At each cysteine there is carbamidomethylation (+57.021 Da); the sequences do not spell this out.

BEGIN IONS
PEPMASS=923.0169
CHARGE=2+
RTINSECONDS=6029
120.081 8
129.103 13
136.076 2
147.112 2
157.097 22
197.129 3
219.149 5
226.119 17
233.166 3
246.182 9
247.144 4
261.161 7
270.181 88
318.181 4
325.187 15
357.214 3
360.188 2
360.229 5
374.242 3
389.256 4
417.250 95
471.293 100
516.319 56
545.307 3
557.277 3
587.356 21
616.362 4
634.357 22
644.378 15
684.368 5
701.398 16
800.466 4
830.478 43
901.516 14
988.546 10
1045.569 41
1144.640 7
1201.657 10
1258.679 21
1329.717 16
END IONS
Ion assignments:
m/z 471.293: y(4)
m/z 417.250: b(3)
m/z 270.181: b(2)
m/z 516.319: b(4)
m/z 830.478: y(7)
m/z 1045.569: y(10)
m/z 634.357: y(5)
m/z 157.097: b(1)
m/z 587.356: b(5)
m/z 1258.679: y(13)
m/z 226.119: internal PQ
m/z 1329.717: y(14)
m/z 701.398: b(7)
m/z 644.378: b(6)
m/z 325.187: internal PQV
m/z 901.516: y(8)
m/z 129.103: a(1)
m/z 1201.657: y(12)
m/z 988.546: y(9)
m/z 246.182: y(2)
m/z 120.081: immonium F
m/z 261.161: internal LF
m/z 1144.640: y(11)
m/z 360.229: internal LFV
m/z 219.149: internal FV-CO
m/z 684.368: internal PVYPQV
m/z 247.144: internal FV
m/z 389.256: a(3)
m/z 318.181: internal FVA
m/z 800.466: b(8)
m/z 374.242: y(3)
m/z 233.166: internal LF-CO
m/z 357.214: y(3)-NH3
m/z 197.129: internal PV
m/z 136.076: immonium Y
m/z 147.112: y(1)
Possible peptides:
  (carb)-ILFVAGGVGSAPVYPQVK [90%]
Mods: carbamylation on the N-terminus
Matched intensity: 98%
Bond coverage: 16 of 17
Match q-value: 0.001
Source protein: Ferredoxin--NADP(+) reductase subunit alpha (CD630_15360, Q18C55)
Protein positions: 109-126
Taxon: Clostridioides difficile
Order taken from the database: P12-V13

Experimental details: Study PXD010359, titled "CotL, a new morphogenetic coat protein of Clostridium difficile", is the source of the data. The sample was sourced from Clostridioides difficile 630. Sample conditions: strain: 630; material: spores; extract: total spore proteins, urea 8 M. Enzymatic digestion was performed using trypsin. Note that the data were acquired on Q Exactive HF with HCD fragmentation.